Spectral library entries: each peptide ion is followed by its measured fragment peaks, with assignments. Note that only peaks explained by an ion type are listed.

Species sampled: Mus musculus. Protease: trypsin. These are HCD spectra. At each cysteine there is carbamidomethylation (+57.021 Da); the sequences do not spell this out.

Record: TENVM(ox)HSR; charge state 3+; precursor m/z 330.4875
102.06 20 immonium E
104.05 32 immonium M
110.07 57 immonium H
112.09 30 immonium R-NH3
158.09 100 y1-NH3
175.12 98 y1
203.10 24 a2
231.10 7 b2
262.15 17 y2
399.21 25 y3
482.25 23 y4-CH4SO
546.24 20 y4
Estimated confidence: secure

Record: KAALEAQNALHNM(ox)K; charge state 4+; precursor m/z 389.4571
101.07 32 immonium Q
102.06 95 immonium E
104.05 54 immonium M
110.07 29 immonium H
129.10 46 y1-H2O
130.09 10 y1-NH3
147.11 16 y1
182.13 11 b2-H2O
183.11 10 b2-NH3
253.17 16 b3-H2O
254.15 14 b3-NH3
271.18 62 b3
273.13 13 y4 2+
294.15 9 y2
344.19 11 y3-CH4SO
356.27 15 a4
365.19 11 y6 2+
384.26 100 b4
408.19 28 y3
422.21 26 y7 2+
477.73 40 y8-NH3 2+
481.25 22 y4-CH4SO
489.76 9 y9-CH4SO 2+
495.29 10 b5-H2O
513.30 43 b5
521.76 22 y9 2+
545.25 48 y4
584.34 11 b6
594.34 15 y5-CH4SO
658.34 19 y5
729.37 13 y6
779.42 15 y7-CH4SO
843.42 17 y7
Estimated confidence: secure

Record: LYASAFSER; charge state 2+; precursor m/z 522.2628
102.06 4 immonium E
112.09 2 immonium R-NH3
120.08 24 immonium F
131.08 2 internal AS-CO
136.08 81 immonium Y
158.09 3 y1-NH3
159.08 5 internal AS
175.12 18 y1
207.11 5 internal YA-CO
217.08 2 internal SE
235.11 3 internal YA
249.16 73 a2
277.15 31 b2
348.19 4 b3
374.17 4 y3-NH3
391.19 5 y3
538.26 14 y4
609.30 14 y5
696.33 42 y6
749.36 6 y7-H2O
767.37 100 y7
912.42 1 y8-H2O
930.43 19 y8
Estimated confidence: secure

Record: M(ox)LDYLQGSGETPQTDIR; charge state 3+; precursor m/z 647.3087
101.07 8 immonium Q
102.06 8 immonium E
136.08 7 immonium Y
158.09 5 y1-NH3
175.12 7 y1
187.07 16 internal GE
226.12 11 internal PQ
231.10 3 internal ET
233.13 20 a2
261.13 15 b2
288.20 56 y2
365.20 36 y6 2+
376.15 12 b3
392.18 3 internal LDY
403.23 3 y3
415.72 6 y7 2+
442.19 3 internal PQTD
504.28 8 y4
511.22 6 a4
539.22 17 b4
588.30 3 b5-CH4SO
624.31 6 a5
632.34 10 y5
652.30 17 b5
729.39 100 y6
780.36 3 b6
830.44 25 y7
959.48 3 y8
1016.50 9 y9
1160.55 7 y11
Estimated confidence: secure

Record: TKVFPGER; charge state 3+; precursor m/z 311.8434
112.09 4 immonium R-NH3
120.08 79 immonium F
158.09 12 y1-NH3
159.08 3 internal GE-CO
175.12 65 y1
187.07 3 internal GE
219.15 3 internal VF-CO
229.62 40 y4 2+
230.15 13 b2
247.14 3 internal VF
284.12 3 internal PGE
304.16 16 y2
329.22 11 b3
344.16 7 y3-NH3
361.18 100 y3
375.24 14 internal KVF
441.21 9 y4-NH3
448.29 3 a4
458.24 71 y4
476.29 22 b4
Estimated confidence: secure

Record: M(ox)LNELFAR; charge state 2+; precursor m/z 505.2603
102.06 10 immonium E
112.09 5 immonium R-NH3
120.08 53 immonium F
175.12 52 y1
197.13 7 b2-CH4SO
233.13 89 a2
246.16 23 y2
261.13 23 b2
393.22 31 y3
473.26 19 precursor-CH4SO 2+
635.35 28 y5
749.39 100 y6
862.48 16 y7
Estimated confidence: secure